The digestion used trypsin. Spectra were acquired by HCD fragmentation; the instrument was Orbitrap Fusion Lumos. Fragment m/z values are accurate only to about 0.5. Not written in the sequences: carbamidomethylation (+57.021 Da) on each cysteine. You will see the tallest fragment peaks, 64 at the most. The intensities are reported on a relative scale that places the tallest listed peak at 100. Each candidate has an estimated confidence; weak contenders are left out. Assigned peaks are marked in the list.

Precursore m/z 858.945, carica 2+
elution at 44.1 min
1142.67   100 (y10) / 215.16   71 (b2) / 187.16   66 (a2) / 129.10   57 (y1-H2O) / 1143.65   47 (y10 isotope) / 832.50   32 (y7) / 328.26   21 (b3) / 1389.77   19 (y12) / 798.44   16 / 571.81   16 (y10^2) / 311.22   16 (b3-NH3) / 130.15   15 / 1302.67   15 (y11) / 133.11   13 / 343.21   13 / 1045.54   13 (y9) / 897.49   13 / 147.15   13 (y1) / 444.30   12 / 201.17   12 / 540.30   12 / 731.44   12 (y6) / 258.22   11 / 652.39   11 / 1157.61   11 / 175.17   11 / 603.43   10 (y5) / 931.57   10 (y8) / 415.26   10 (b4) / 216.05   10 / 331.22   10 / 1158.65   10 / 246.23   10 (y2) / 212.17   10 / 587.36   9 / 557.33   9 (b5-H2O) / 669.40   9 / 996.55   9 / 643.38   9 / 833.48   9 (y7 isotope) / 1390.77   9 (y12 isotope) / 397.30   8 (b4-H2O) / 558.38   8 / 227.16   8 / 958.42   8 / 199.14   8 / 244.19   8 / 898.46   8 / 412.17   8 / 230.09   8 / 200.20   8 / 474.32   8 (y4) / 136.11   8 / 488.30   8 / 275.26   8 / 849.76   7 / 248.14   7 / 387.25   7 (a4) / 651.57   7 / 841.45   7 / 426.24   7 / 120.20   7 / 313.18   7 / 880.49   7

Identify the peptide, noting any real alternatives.
TLLSCPNVTQEEVVK
Estimated probability: 0.99